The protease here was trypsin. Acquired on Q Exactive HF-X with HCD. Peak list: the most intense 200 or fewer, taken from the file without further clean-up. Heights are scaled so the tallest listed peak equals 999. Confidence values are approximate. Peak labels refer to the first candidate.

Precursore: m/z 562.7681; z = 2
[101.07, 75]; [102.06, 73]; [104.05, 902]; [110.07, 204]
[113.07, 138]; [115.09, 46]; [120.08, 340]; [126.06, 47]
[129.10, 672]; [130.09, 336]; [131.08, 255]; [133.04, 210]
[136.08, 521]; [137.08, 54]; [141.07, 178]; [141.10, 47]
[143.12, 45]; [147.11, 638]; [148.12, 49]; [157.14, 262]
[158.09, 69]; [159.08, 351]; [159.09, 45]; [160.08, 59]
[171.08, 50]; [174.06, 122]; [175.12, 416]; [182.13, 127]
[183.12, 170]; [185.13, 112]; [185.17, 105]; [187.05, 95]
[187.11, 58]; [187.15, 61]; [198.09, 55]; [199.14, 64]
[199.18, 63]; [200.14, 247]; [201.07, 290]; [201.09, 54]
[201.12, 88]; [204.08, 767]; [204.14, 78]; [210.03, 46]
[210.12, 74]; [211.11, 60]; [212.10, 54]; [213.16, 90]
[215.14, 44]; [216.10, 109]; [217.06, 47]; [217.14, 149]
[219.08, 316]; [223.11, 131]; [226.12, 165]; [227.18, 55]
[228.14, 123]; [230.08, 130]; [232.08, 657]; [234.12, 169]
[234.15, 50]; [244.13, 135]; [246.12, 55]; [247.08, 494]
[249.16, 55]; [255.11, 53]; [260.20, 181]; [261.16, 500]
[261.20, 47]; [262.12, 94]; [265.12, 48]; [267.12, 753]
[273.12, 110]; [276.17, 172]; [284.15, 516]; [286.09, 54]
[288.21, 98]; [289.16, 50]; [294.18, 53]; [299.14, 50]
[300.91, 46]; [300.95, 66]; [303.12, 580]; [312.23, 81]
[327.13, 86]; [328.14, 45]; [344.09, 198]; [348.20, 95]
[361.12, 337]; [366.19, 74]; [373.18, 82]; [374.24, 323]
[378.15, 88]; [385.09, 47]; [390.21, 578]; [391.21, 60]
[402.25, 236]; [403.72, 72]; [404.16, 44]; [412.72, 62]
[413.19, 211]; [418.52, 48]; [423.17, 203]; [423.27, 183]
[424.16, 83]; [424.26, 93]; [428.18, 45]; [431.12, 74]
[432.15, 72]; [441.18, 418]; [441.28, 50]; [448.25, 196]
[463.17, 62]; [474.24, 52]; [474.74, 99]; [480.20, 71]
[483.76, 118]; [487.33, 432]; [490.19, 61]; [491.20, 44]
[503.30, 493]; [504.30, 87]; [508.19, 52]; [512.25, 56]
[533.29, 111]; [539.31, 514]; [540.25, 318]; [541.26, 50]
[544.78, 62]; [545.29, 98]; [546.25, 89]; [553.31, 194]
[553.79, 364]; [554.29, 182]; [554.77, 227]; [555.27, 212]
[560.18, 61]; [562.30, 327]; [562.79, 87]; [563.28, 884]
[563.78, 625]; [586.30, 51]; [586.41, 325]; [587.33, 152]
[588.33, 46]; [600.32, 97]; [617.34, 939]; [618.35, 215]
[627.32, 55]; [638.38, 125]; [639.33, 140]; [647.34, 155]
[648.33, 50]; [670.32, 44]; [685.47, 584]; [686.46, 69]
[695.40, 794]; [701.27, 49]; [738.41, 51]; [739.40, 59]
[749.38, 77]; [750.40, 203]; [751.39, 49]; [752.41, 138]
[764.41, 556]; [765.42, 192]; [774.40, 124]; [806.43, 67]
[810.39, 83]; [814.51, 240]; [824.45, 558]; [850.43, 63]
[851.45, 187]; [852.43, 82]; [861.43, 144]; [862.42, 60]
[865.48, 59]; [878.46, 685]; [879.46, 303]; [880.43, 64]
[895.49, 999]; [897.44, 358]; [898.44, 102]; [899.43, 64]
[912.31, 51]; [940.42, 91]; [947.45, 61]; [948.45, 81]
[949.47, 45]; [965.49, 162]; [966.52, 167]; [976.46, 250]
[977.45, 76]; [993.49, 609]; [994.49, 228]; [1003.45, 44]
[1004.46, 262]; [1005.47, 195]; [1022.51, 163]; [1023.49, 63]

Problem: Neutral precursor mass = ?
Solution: In daltons, 1123.522, from (m/z − 1.00728) × 2.

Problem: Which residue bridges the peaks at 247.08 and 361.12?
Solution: Here the gap is 114.04, a match for asparagine (N) with its residue mass of 114.04.

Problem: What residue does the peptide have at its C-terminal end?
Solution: Arginine, symbol R.

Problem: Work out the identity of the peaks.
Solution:
mz,ion
104.05,M immonium
120.08,F immonium
158.09,y1-NH3
175.12,y1
219.08,a2
247.08,b2
276.17,y2
344.09,b3-NH3
361.12,b3
390.21,y3
391.21,y3 isotope
503.30,y4
600.32,y5-NH3
617.34,y5
618.35,y5 isotope
764.41,y6
765.42,y6 isotope
861.43,y7-NH3
878.46,y7
879.46,y7 isotope
976.46,y8-NH3
993.49,y8
994.49,y8 isotope

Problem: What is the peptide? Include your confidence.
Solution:
- MDNFNINTR [secure, 99%]

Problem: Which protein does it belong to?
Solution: Bax inhibitor-1/YccA family protein (KIJ07_04210, A0ABS7V2M1, Leuconostoc gelidum), residues 1 to 9; number of other genes with the same peptide: 2.